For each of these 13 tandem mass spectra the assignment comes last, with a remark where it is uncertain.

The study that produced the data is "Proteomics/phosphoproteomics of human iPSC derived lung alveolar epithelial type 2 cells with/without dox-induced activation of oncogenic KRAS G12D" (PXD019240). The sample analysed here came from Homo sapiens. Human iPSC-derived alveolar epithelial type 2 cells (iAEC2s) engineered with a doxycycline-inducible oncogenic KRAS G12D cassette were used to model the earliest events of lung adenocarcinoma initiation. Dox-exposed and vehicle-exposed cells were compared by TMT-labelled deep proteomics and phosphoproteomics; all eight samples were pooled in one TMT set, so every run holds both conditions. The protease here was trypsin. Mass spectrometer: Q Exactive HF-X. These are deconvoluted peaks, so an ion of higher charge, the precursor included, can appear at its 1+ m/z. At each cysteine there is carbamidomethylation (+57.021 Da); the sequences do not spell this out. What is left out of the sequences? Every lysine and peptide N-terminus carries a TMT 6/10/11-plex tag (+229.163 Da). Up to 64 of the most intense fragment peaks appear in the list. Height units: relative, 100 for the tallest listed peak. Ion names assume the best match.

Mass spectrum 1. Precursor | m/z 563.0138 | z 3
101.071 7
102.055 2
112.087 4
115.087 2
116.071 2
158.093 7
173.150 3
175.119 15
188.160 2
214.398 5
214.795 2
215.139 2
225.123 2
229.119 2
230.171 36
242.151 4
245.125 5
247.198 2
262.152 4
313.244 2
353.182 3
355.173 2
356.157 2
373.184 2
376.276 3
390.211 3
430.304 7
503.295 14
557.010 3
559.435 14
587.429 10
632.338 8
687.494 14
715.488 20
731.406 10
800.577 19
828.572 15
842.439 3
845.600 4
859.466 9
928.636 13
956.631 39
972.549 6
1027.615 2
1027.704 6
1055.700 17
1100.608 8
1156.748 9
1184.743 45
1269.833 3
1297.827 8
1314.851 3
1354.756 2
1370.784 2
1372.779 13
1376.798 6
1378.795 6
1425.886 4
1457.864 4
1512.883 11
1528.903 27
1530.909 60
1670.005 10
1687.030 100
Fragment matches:
175.119 y1 +R
262.152 y2 +S
390.211 y3 +Q
503.295 y4 +L
632.338 y5 +E
731.406 y6 +V
859.466 y7 +Q
972.549 y8 +L
1100.608 y9 +Q
587.429 b1 +K
715.488 b2 +Q
828.572 b3 +L
956.631 b4 +Q
1055.700 b5 +V
1184.743 b6 +E
1297.827 b7 +L
1425.886 b8 +Q
158.093 y1-NH3
245.125 y2-NH3
373.184 y3-NH3
842.439 y7-NH3
559.435 a1
687.494 a2
800.577 a3
928.636 a4
1027.704 a5
1156.748 a6
1269.833 a7
557.010 precursor-H2O(3+)
1687.030 precursor
229.119 internal-VE
242.151 internal-QL
101.071 immonium Q
102.055 immonium E
112.087 immonium R-NH3
230.171 tag ion
Possible peptides:
1) KQLQVELQSR, probability 99%
Modifications: only the fixed ones
Matched intensity: 72%
Bond coverage: 9 of 9
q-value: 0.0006
Order not fixed by the main ion series: none

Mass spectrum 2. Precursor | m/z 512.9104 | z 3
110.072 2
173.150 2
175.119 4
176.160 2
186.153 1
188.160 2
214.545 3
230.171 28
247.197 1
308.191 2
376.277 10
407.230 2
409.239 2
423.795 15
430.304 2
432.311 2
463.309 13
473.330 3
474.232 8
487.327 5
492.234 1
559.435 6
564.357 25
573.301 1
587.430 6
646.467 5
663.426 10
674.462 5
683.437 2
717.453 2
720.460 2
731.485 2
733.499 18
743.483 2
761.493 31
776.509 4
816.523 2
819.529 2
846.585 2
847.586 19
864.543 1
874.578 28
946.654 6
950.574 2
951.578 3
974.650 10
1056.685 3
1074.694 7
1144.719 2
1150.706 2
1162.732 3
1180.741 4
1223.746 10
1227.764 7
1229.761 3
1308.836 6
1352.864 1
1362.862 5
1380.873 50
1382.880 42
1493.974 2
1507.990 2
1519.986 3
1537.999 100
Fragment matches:
175.119 y1 +R
474.232 y4 +PSD
573.301 y5 +V
492.234 b2 +M[Oxidation]D
230.171 tag ion
Possible peptides:
1) M[Oxidation]DATANDVPSDR, probability 90%
Modifications: oxidation on M1
Matched intensity: 8%
Bond coverage: 4 of 11
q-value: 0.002
Order not fixed by the main ion series: M1-D2, A3-D7, P9-D11

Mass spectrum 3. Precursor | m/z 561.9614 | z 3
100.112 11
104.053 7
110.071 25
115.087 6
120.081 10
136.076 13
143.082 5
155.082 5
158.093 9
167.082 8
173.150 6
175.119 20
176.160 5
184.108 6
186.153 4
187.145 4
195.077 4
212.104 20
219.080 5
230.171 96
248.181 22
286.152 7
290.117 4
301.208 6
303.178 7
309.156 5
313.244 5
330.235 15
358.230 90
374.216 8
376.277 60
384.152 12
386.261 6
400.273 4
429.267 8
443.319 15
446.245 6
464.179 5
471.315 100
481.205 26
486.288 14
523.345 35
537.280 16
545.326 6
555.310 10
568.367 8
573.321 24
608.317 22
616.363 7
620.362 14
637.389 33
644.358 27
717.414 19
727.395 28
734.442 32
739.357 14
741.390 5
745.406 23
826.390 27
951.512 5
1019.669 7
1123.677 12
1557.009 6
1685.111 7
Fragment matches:
175.119 y1 +R
303.178 y3 +GA
374.216 y4 +A
537.280 y5 +Y
608.317 y6 +A
739.357 y7 +M
826.390 y8 +S
301.208 b1 +A
358.230 b2 +G
429.267 b3 +A
486.288 b4 +G
573.321 b5 +S
644.358 b6 +A
745.406 b7 +T
158.093 y1-NH3
286.152 y3-NH3
555.310 b5-H2O
727.395 b7-H2O
330.235 a2
545.326 a5
616.363 a6
717.414 a7
290.117 internal-SMA
104.053 immonium M
136.076 immonium Y
230.171 tag ion
Possible peptides:
1) AGAGSATLSMAYAGAR, probability 99%
Modifications: only the fixed ones
Matched intensity: 49%
Bond coverage: 14 of 15
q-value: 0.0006
Order not fixed by the main ion series: G14-A15

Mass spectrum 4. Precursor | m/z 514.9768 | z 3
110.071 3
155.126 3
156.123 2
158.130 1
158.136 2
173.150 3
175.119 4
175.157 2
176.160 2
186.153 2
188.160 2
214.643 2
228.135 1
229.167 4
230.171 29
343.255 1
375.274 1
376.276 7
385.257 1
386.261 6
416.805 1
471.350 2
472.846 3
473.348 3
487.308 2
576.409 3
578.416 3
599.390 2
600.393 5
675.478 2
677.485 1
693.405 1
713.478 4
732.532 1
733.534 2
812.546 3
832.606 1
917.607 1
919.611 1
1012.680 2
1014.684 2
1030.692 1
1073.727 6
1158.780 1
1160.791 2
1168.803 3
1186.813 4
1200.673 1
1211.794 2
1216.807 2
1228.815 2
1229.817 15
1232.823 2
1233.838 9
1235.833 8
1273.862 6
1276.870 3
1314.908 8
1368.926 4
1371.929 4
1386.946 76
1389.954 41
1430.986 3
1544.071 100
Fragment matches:
175.119 y1 +R
1200.673 y8
343.255 b1 +I
110.071 immonium H
230.171 tag ion
Possible peptides:
1) IHTGEKPFR, probability 75%
2) LHTGEKPFR, probability 10%
These differ only by I and L, which have the same mass.

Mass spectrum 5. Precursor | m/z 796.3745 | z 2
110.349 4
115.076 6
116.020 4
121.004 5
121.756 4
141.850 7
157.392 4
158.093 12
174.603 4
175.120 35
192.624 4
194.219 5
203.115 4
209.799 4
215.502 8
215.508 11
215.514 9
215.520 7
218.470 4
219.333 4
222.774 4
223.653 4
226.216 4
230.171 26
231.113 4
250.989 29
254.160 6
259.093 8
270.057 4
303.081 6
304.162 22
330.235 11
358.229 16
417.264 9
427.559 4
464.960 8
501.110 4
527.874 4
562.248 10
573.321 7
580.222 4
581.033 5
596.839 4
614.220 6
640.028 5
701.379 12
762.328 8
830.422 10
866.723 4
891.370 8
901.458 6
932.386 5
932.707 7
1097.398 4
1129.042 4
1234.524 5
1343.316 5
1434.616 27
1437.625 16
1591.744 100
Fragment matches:
175.120 y1 +R
304.162 y2 +E
562.248 y4 +EE
762.328 y6 +AE
891.370 y7 +E
1234.524 y10 +SQQ
358.229 b1 +Q
573.321 b3 +SQ
701.379 b4 +Q
830.422 b5 +E
901.458 b6 +A
158.093 y1-NH3
330.235 a1
417.264 a2
1591.744 precursor
230.171 tag ion
Possible peptides:
1) QSQQEAEEEER, probability 99%
Modifications: only the fixed ones
Matched intensity: 51%
Bond coverage: 8 of 10
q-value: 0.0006
Order not fixed by the main ion series: S2-Q3

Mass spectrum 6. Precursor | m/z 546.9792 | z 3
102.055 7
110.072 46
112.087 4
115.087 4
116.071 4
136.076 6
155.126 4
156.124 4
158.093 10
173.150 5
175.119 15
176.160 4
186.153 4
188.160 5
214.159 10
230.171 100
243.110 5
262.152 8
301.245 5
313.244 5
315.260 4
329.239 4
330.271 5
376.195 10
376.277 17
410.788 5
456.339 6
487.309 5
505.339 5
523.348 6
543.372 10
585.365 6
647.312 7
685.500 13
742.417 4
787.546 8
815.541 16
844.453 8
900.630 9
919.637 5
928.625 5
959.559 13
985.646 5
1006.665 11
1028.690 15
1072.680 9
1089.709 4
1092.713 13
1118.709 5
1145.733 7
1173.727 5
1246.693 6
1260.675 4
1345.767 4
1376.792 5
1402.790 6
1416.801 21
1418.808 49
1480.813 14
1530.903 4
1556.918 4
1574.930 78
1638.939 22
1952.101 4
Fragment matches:
175.119 y1 +R
329.239 b1 +V
815.541 b3 +KE
928.625 b4 +I
985.646 b5 +G
1072.680 b6 +S
1173.727 b7 +T
158.093 y1-NH3
647.312 y7-CH4SO
1246.693 y10-CH4SO
301.245 a1
787.546 a3
900.630 a4
1145.733 a7
1638.939 precursor
102.055 immonium E
112.087 immonium R-NH3
230.171 tag ion
Possible peptides:
1) VKEIGSTM[Oxidation]SGR, probability 90%
Modifications: oxidation on M8
Matched intensity: 34%
Bond coverage: 7 of 10
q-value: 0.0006
Order not fixed by the main ion series: K2-E3, M8-G10

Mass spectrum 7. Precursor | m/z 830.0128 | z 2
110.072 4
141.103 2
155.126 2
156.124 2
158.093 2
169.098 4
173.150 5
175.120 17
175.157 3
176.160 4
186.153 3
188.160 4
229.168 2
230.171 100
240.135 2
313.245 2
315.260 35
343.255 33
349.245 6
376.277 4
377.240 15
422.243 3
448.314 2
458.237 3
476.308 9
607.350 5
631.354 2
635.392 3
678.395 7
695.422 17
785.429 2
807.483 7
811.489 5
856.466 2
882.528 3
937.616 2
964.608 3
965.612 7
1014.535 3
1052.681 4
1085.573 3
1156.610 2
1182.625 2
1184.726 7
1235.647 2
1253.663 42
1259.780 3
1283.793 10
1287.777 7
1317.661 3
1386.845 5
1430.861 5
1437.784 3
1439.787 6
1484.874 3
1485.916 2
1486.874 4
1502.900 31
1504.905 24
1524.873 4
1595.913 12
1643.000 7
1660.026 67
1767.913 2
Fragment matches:
175.120 y1 +R
695.422 y6
1052.681 y7 +K
377.240 b1 +F
476.308 b2 +V
607.350 b3 +M
964.608 b4 +K
158.093 y1-NH3
678.395 y6-NH3
349.245 a1
448.314 a2
230.171 tag ion
Possible peptides:
1) FVMKPPQVVR, probability 90%
Modifications: only the fixed ones
Matched intensity: 31%
Bond coverage: 5 of 9
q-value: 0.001
Order not fixed by the main ion series: P5-V9

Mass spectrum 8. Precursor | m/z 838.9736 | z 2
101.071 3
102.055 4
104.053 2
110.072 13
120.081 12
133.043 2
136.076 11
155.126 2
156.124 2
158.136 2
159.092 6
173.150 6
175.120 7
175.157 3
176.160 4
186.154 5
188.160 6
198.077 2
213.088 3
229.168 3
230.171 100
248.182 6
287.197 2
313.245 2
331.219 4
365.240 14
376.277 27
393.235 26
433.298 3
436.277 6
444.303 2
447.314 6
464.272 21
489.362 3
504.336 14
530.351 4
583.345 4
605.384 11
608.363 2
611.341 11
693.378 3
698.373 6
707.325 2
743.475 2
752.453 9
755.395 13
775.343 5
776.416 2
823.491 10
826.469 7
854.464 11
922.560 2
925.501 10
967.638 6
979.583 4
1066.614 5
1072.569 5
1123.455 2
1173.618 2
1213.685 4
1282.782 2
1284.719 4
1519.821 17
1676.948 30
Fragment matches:
376.277 y1 +K
447.314 y2 +A
504.336 y3 +G
605.384 y4 +T
752.453 y5 +F
823.491 y6 +A
922.560 y7 +V
979.583 y8 +G
1066.614 y9 +S
1213.685 y10 +F
1284.719 y11 +A
393.235 b1 +Y
464.272 b2 +A
611.341 b3 +F
698.373 b4 +S
755.395 b5 +G
854.464 b6 +V
925.501 b7 +A
1072.569 b8 +F
1173.618 b9 +T
365.240 a1
436.277 a2
583.345 a3
826.469 a6
1676.948 precursor
120.081 immonium F
136.076 immonium Y
230.171 tag ion
Possible peptides:
1) YAFSGVAFTGAK, probability 99%
Modifications: only the fixed ones
Matched intensity: 72%
Bond coverage: 11 of 11
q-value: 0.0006
Order not fixed by the main ion series: none

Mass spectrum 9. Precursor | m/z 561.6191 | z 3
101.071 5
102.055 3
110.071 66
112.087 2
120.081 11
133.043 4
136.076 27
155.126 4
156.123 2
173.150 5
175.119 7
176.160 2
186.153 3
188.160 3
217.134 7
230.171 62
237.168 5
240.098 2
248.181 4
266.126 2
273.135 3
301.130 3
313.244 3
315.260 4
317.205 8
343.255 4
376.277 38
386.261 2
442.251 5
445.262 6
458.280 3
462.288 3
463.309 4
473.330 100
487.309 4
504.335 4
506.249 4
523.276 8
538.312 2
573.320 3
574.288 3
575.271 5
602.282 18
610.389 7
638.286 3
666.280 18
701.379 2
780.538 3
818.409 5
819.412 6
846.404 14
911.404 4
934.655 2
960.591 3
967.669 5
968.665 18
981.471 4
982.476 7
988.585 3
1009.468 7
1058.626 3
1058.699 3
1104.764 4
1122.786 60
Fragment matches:
376.277 y1 +K
473.330 y2 +P
237.168 y2(2+)
610.389 y3 +H
506.249 b2 +M[Oxidation]E
666.280 b3 +C
442.251 b2-CH4SO
602.282 b3-CH4SO
846.404 b5-CH4SO
1009.468 b6-CH4SO
638.286 a3
273.135 internal-YH-CO
301.130 internal-YH
102.055 immonium E
110.071 immonium H
120.081 immonium F
133.043 immonium C(cam)
136.076 immonium Y
230.171 tag ion
Possible peptides:
1) M[Oxidation]ECPFYHPK, probability 98%
Modifications: oxidation on M1
Matched intensity: 62%
Bond coverage: 5 of 8
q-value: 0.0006
Order not fixed by the main ion series: M1-E2, P4-Y6

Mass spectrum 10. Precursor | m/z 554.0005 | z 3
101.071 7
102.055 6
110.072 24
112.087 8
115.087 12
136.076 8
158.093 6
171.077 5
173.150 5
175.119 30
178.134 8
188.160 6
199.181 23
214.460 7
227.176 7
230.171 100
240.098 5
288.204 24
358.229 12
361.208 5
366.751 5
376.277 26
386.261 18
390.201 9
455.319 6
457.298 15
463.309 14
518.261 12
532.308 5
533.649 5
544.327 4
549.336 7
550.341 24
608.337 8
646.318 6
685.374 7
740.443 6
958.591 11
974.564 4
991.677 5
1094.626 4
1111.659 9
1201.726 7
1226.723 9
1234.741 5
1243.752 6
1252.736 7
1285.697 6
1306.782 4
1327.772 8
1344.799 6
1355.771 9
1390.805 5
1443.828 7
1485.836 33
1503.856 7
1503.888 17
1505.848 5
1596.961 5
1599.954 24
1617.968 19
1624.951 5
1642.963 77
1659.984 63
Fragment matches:
175.119 y1 +R
288.204 y2 +I
1111.659 y10
549.336 b2 +YR
974.564 b7
544.327 b8(2+) +L
1243.752 b9 +R
158.093 y1-NH3
740.443 y6-NH3
1094.626 y10-NH3
532.308 b2-NH3
1226.723 b9-NH3
1355.771 b10-NH3
1659.984 precursor
102.055 immonium E
112.087 immonium R-NH3
136.076 immonium Y
230.171 tag ion
Possible peptides:
1) YRPGTVALREIR, probability 99%
Modifications: only the fixed ones
Matched intensity: 36%
Bond coverage: 6 of 11
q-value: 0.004
Order not fixed by the main ion series: Y1-R2, P3-A7

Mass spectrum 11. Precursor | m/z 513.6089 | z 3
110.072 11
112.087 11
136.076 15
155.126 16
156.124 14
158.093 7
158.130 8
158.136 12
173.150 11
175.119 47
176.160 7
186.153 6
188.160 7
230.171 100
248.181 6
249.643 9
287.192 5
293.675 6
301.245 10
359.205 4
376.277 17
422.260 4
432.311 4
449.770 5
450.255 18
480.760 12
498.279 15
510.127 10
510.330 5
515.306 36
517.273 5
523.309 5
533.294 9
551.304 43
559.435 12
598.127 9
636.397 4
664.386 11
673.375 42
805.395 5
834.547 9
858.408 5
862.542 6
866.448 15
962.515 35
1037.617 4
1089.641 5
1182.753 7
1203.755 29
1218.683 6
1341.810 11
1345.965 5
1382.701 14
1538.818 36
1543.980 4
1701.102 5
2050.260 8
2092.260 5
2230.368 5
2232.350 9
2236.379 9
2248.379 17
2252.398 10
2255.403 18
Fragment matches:
175.119 y1 +R
515.306 y4 +PSR
293.675 y5(2+) +A
673.375 y6 +S
287.192 b1 +G
450.255 b2 +Y
551.304 b3 +T
664.386 b4 +I
866.448 b6 +SD
158.093 y1-NH3
498.279 y4-NH3
249.643 y4-NH3(2+)
858.408 y8-NH3
533.294 b3-H2O
422.260 a2
523.309 a3
636.397 a4
1538.818 precursor
112.087 immonium R-NH3
136.076 immonium Y
230.171 tag ion
Possible peptides:
1) GYTISDSAPSRR, probability 99%
Modifications: only the fixed ones
Matched intensity: 52%
Bond coverage: 8 of 11
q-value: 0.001
Order not fixed by the main ion series: S5-D6, P9-R11

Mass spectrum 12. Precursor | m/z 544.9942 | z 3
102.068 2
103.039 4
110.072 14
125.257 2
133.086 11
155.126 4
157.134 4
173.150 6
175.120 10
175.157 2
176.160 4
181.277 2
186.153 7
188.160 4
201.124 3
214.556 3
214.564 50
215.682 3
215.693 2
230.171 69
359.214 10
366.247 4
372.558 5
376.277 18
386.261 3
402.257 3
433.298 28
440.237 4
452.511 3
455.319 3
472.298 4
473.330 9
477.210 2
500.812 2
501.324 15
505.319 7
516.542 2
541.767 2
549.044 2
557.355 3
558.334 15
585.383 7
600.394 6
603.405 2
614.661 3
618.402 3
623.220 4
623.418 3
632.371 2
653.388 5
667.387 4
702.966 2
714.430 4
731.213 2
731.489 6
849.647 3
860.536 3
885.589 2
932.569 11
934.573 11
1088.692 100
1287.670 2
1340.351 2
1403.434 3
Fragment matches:
376.277 y1 +K
433.298 y2 +G
603.405 y4 +GI
402.257 b2 +TA
501.324 b3 +V
600.394 b4 +V
473.330 a3
230.171 tag ion
Possible peptides:
1) TAVVTGANSGIGK, probability 99%
Modifications: only the fixed ones
Matched intensity: 28%
Bond coverage: 6 of 12
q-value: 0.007
Order not fixed by the main ion series: T1-A2, T5-S9, G10-I11

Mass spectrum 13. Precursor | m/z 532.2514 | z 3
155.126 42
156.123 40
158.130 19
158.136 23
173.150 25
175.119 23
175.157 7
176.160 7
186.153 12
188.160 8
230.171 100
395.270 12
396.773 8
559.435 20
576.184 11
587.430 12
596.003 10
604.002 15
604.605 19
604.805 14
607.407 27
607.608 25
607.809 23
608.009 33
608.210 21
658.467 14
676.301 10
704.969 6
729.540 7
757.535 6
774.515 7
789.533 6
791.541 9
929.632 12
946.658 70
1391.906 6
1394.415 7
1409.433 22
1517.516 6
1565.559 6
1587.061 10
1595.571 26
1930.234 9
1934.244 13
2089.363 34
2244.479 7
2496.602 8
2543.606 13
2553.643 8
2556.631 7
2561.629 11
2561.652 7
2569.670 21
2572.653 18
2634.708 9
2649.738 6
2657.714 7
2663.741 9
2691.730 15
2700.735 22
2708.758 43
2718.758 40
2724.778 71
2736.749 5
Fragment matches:
175.119 y1 +R
676.301 b4
230.171 tag ion
Possible peptides:
1) SEDDESGAGELTR, probability 60%